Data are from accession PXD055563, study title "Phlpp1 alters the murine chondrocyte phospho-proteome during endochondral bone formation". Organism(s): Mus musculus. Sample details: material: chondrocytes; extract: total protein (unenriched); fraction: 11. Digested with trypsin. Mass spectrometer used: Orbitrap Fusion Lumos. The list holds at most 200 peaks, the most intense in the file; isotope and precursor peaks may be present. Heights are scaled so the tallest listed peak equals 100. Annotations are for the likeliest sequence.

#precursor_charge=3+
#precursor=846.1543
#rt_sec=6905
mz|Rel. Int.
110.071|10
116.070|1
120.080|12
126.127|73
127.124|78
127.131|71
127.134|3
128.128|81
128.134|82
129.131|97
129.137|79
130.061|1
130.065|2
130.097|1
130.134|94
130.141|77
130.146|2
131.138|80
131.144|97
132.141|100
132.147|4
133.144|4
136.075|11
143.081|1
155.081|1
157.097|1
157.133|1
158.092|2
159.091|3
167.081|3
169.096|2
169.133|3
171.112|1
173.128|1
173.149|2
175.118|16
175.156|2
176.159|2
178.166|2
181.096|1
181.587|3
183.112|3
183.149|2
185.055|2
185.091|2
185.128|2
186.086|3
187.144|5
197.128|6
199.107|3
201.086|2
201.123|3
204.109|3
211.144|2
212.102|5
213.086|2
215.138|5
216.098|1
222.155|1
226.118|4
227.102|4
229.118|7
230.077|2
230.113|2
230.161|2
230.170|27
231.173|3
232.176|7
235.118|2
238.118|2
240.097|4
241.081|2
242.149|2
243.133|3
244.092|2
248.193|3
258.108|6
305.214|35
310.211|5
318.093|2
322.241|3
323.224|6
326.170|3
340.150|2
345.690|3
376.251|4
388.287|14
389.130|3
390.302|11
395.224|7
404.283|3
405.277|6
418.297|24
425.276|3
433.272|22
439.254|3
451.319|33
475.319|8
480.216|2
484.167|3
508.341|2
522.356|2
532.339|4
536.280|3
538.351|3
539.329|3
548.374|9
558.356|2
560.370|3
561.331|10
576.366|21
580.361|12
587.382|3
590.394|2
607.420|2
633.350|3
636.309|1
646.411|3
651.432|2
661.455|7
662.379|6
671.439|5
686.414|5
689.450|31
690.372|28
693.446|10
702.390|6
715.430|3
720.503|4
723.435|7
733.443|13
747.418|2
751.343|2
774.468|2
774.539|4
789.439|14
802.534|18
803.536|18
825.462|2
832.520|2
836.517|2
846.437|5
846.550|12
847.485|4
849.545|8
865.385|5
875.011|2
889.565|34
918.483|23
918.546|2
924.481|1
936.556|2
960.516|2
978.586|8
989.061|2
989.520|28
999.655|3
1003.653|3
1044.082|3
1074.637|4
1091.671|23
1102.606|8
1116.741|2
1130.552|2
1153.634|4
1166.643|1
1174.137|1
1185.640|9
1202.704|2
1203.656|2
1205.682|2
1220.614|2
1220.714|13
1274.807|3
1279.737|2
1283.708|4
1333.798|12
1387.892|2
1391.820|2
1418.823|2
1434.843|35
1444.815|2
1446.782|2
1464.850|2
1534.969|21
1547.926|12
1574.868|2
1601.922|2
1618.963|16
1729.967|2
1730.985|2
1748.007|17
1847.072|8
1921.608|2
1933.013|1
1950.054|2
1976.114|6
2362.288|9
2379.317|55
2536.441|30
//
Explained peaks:
mz,ion
175.12,y1 +R
607.42,y2 +K(+304.21)
720.50,y3 +L
849.55,y4 +E
425.28,y4^2
978.59,y5 +E
1091.67,y6 +L
1220.71,y7 +E
1333.80,y8 +L
1434.84,y9 +T
1547.93,y10 +I
774.47,y10^2
1618.96,y11 +A
1748.01,y12 +E
1847.07,y13 +V
1976.11,y14 +E
433.27,b1 +(+304.21)-Q
561.33,b2 +Q
690.37,b3 +E
789.44,b4 +V
918.48,b5 +E
989.52,b6 +A
1102.61,b7 +I
1203.66,b8 +T
158.09,y1-NH3
590.39,y2-NH3
832.52,y4-NH3
1074.64,y6-NH3
1202.70,y7-H2O
1044.08,y15-NH3^2
1185.64,b8-H2O
405.28,a1
662.38,a3
2536.44,precursor
305.21,tag ion
126.13,reporter ion
127.12,reporter ion
127.13,reporter ion
127.13,reporter ion
128.13,reporter ion
128.13,reporter ion
129.13,reporter ion
129.14,reporter ion
130.13,reporter ion
130.14,reporter ion
130.15,reporter ion
131.14,reporter ion
131.14,reporter ion
132.14,reporter ion
132.15,reporter ion
133.14,reporter ion
Proposed sequence: (+304.21)-QQEVEAITLELEELK(+304.21)R
Match probability: 0.99
Modified residues: a TMTpro tag on the N-terminus and a TMTpro tag on K15; Elemental formula: C99[13C]14H192N24[15N]4O36; Calculated mass: 2535.4405 Da; Precursor mass error: +0.2 ppm; Explained intensity: 65%; Bond coverage: 15 of 15; Protein match: Structural maintenance of chromosomes protein 2 (Smc2, Q8CG48); Protein's organism: Mus musculus